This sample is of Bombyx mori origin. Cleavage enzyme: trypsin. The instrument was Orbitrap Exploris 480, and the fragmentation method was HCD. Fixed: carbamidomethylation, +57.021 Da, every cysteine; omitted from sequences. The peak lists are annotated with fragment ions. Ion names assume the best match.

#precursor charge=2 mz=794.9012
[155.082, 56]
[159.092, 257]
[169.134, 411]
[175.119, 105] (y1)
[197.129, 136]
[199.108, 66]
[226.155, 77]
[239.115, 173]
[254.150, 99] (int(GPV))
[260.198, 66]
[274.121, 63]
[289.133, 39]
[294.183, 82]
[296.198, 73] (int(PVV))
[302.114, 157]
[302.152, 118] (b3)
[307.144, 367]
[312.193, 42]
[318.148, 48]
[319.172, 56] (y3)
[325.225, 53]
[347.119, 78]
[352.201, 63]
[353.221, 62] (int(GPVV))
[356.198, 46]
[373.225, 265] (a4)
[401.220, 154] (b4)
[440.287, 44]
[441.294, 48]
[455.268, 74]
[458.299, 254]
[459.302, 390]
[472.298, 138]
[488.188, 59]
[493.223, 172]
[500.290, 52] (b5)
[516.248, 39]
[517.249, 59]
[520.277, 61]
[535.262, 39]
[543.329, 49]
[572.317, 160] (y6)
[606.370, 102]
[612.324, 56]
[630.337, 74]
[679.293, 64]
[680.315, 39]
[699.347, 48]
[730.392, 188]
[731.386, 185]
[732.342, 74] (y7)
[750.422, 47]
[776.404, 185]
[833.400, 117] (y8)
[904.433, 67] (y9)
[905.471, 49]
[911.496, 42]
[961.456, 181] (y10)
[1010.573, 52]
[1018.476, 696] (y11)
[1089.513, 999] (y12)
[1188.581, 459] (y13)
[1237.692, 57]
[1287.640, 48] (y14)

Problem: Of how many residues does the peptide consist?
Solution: Residue count: 17.

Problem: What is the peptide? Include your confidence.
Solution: FGPVVAGGATCPGVSGR (confidence 0.99)

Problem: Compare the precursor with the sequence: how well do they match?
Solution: m/z (calc) = 794.8987; error = +3.2 ppm.

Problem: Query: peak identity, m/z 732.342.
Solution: Peak at m/z 732.342, assigned y7: the last 7 residues (CPGVSGR), charge 1+.